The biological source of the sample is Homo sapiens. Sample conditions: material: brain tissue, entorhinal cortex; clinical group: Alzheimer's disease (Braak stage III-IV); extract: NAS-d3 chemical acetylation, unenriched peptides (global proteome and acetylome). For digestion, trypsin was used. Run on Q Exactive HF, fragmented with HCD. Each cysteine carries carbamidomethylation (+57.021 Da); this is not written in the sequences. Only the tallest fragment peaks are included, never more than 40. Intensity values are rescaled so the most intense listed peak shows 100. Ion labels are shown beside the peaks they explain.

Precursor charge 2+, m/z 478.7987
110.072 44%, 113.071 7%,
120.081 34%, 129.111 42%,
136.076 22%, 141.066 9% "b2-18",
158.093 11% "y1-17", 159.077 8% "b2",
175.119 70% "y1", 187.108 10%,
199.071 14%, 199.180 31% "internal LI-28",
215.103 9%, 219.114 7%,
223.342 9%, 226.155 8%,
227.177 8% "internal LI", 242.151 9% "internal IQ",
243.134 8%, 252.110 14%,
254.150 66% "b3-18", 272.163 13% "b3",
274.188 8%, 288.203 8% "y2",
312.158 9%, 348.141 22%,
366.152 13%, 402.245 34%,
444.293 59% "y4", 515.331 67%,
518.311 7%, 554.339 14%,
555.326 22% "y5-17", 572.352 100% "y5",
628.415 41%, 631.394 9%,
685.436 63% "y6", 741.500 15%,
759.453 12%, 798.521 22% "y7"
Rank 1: GTLIQGVLR 99%
Backbone bonds with an ion: 6 of 8; From protein: DIS3-like exonuclease 2 (DIS3L2, Q8IYB7); Location: 66-74; Observed mass: 955.583 Da; Order not shown by the fragments: G1-T2, G6-V7